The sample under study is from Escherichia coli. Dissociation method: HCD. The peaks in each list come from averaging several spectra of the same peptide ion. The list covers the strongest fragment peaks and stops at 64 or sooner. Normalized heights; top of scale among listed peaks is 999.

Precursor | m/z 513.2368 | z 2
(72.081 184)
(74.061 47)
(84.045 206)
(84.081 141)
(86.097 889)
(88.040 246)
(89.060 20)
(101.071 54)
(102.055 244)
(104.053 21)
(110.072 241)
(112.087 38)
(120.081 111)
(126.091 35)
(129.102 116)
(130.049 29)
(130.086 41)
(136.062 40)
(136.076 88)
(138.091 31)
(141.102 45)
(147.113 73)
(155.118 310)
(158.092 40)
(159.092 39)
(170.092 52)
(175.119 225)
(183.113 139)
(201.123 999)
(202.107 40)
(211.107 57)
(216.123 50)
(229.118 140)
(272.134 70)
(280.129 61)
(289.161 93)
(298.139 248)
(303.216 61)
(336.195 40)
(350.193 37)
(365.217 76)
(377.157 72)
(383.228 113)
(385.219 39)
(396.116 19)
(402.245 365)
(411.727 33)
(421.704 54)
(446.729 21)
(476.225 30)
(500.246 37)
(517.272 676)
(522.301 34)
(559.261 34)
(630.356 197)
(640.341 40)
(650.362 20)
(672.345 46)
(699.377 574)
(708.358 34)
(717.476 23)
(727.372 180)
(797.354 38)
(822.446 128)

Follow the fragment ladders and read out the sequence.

The precursor m/z of 513.2368 at charge 2+ translates to a neutral mass of 1024.459 Da.

y series read C-terminus first; origin at water plus a proton (19.018):
y1 175.119: +156.101 = R
y2 289.161: +114.042 = N
y3 402.245: +113.084 = L/I
y4 517.272: +115.027 = D
y5 630.356: +113.084 = L/I
y6 797.354: +166.998 = S(+79.97)
Mass difference, last y ion to MH+: 228.11 = tentatively D + L/I, or E + V, or M + P, order unknown

b ladder from the N-terminus, baseline proton = 1.007:
b2 229.118: +228.111 = tentatively D + L/I, or E + V, or M + P, order unknown
b3 396.116: +166.998 = S(+79.97)

These steps get as far as <228.111>S(ph)LDLNR, leaving the gaps open. L stands for leucine or isoleucine, which have the same mass.

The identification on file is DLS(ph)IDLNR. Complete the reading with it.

228.111 = DL (calculated 228.111)
Whole peptide: calculated 1024.459 Da, measured 1024.459.

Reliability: confident, 99%
Marked peaks: 201.12 is a2, 86.10 is imm. L/I, 517.27 is y4, 699.38 is y6-H3PO4, 402.25 is y3, 298.14 is b3-H3PO4, 88.04 is a1, 175.12 is y1, 630.36 is y5, 229.12 is b2, 289.16 is y2, 272.13 is y2-NH3, 211.11 is b2-H2O, 158.09 is y1-NH3, 385.22 is y3-NH3, 797.35 is y6, 112.09 is imm. R-NH3, 350.19 is y6-H3PO4++, 500.25 is y4-NH3, 396.12 is b3